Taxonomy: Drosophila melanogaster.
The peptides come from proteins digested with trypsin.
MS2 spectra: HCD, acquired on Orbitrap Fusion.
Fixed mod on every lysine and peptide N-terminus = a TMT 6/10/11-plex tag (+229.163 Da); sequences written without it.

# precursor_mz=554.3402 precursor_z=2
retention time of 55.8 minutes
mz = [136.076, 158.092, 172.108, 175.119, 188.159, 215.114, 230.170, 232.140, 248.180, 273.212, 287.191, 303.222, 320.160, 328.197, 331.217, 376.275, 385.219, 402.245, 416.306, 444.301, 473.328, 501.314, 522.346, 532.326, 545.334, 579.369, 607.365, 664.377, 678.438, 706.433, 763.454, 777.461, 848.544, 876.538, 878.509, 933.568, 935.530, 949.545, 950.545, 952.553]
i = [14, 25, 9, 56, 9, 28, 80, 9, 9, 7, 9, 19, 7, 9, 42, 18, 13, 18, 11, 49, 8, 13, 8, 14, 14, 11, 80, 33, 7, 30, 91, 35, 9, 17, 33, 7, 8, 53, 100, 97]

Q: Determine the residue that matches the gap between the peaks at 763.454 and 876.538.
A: Spacing 113.084 -> leucine or isoleucine (L/I), residue mass 113.084.

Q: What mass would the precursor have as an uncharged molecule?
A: (m/z − 1.00728) × 2 = 1106.666 Da.

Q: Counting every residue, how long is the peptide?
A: Length: 8 residues.

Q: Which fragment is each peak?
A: 175.12 y1 +R; 232.14 y2 +G; 402.25 y4 +GL; 501.31 y5 +V; 664.38 y6 +Y; 777.46 y7 +I; 331.22 b1 +T; 444.30 b2 +I; 607.37 b3 +Y; 706.43 b4 +V; 763.45 b5 +G; 876.54 b6 +L; 933.57 b7 +G; 158.09 y1-17; 215.11 y2-17; 328.20 y3-17; 385.22 y4-17; 303.22 a1; 416.31 a2; 579.37 a3; 678.44 a4; 848.54 a6; 545.33 precursor-18^2+; 320.16 internal-YVG; 136.08 imm(Y); 230.17 tag ion

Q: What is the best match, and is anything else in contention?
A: TIYVGLGR (near certain)

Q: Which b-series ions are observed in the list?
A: b1, b2, b3, b4, b5, b6 and b7.

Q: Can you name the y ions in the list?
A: y1, y2, y4, y5, y6 and y7.

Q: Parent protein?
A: GH27759p (Dmel\CG1136, Q9VZJ2), residues 90 to 97.